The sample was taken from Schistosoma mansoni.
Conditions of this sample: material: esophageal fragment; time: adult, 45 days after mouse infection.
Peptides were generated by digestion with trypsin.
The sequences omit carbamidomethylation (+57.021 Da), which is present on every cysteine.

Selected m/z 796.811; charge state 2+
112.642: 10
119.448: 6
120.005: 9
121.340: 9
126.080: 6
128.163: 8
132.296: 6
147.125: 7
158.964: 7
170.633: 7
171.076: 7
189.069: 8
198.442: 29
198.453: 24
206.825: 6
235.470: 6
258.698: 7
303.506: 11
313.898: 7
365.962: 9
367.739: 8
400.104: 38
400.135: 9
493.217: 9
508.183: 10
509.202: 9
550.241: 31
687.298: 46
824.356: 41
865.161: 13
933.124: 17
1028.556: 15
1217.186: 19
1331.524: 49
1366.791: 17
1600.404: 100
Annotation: 493.217 -> y4 | 550.241 -> y5 +G | 687.298 -> y6 +H | 824.356 -> y7 +H | 1331.524 -> y11 | 508.183 -> internal-PSYC
Best candidate: CTPSYCHHGGTCR
Est. probability: 90%
Modified residues: only the fixed ones | Chemical formula: C62H93N23O21S3 | Theoretical neutral mass: 1591.6079 Da | Share of listed intensity explained: 30% | Bonds covered: 5 of 12 | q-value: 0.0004 | Observed mass: 1591.607 Da